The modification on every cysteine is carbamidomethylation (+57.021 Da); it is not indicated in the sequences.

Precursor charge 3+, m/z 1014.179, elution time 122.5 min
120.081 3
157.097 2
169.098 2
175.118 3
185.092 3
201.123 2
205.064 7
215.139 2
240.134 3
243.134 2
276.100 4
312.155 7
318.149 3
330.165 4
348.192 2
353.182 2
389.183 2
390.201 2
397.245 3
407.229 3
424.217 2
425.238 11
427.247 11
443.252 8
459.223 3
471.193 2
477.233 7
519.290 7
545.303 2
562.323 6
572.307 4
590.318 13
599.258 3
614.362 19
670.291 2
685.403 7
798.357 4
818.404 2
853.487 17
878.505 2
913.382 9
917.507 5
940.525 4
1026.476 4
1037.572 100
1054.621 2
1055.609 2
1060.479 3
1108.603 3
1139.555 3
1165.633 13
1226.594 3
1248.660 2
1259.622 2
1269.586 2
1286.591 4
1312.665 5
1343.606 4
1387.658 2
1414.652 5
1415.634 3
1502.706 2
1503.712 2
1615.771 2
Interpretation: EISLFPMNQQAQDLLM(ox)GAPSPAAPTQLR
Reliability: 99%
Next best: none in contention
Chemical formula: C132H214N36O42S2; Calculated monoisotopic mass: 3039.5158 Da; Explained intensity: 79%; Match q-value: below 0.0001; Neutral mass: 3039.515 Da; Order not fixed by the main ion series: E1-I2, P6-M7, N8-Q12, P21-A22, P24-L27
Fragment ions:
120.081,immonium F
157.097,int. PS-28
169.098,int. AP
175.118,y1
185.092,int. PS
201.123,int. IS
205.064,int. M(ox)G
215.139,a2
240.134,int. PAA
243.134,b2
276.100,int. M(ox)GA
312.155,b3-18
318.149,int. LM(ox)G
330.165,b3
348.192,int. SLF
353.182,int. APSP
389.183,int. LM(ox)GA
424.217,int. PSPAA
425.238,b4-18
427.247,y8^2+
443.252,b4
519.290,y10^2+
562.323,a5
572.307,b5-18
590.318,b5
599.258,int. PMNQQ
614.362,y5
685.403,y6
818.404,b7
853.487,y8
940.525,y9
1037.572,y10
1108.603,y11
1165.633,y12
1248.660,y13-64
1312.665,y13
1387.658,b12
1502.706,b13
1503.712,b13 isotope
1615.771,b14

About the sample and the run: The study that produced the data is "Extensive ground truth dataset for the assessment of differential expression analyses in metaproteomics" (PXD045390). Proteolysis was carried out with trypsin. MS2 spectra: HCD, acquired on Orbitrap Exploris 480.